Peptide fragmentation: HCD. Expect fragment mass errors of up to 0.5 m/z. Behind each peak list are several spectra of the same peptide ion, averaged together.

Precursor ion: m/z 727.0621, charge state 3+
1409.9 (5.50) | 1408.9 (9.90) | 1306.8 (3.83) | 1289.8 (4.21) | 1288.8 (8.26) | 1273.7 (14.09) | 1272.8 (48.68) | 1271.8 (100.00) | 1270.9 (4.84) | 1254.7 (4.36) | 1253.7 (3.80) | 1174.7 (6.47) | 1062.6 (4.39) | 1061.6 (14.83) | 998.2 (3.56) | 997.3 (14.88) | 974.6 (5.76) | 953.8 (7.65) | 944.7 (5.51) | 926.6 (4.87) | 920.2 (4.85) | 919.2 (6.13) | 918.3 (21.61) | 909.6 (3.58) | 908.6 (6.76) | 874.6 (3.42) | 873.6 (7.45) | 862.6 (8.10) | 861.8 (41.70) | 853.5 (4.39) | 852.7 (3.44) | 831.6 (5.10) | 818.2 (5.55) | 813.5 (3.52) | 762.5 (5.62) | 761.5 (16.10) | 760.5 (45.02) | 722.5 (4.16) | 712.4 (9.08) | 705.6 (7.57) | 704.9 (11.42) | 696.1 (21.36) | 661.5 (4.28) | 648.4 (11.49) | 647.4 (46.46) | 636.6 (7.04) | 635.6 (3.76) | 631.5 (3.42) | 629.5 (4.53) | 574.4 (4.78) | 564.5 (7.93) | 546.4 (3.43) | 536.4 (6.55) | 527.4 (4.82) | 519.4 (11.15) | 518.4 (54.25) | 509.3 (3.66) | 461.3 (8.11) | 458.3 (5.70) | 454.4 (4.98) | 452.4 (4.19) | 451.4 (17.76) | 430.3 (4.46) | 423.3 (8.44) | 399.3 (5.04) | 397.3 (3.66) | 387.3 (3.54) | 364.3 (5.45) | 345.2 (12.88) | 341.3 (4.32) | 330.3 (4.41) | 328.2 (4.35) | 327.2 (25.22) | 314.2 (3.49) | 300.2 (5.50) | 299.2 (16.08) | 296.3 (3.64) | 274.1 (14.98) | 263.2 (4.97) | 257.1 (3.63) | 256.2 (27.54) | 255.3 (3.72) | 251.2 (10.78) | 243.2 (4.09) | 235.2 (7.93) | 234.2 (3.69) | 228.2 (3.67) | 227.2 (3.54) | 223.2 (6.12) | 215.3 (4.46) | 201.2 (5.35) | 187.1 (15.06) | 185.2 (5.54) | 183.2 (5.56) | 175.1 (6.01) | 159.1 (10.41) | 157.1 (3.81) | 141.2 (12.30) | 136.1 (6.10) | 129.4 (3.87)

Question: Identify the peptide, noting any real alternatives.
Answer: ADSAISILHPLSTILEGGQTR, 99%

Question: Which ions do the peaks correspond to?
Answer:
ion	m/z
y1	175.1
y4	461.3
y5	518.4
y6	647.4
y7	760.5
y8	873.6
y9	974.6
y10	1061.6
y11	1174.7
y12	1271.8
y12++	636.6
y13	1408.9
y13++	704.9
y15++	818.2
y16++	861.8
y17++	918.3
y19++	997.3
b2	187.1
b3	274.1
b4	345.2
b5	458.3
b9	908.6
b13	1306.8
b16++	831.6
y3-NH3	387.3
y13-H2O++	696.1
b3-H2O	256.2
b4-H2O	327.2
b6-H2O	527.4
b13-H2O	1288.8
a2	159.1
y5 iso1	519.4
y6 iso1	648.4
y8 iso1	874.6
b9 iso1	909.6
y10 iso1	1062.6
y12 iso1	1272.8
b13-H2O iso1	1289.8
y13 iso1	1409.9

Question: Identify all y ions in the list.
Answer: y1, y4, y5, y6, y7, y8, y9, y10, y11, y12, y13, y15, y16, y17 and y19.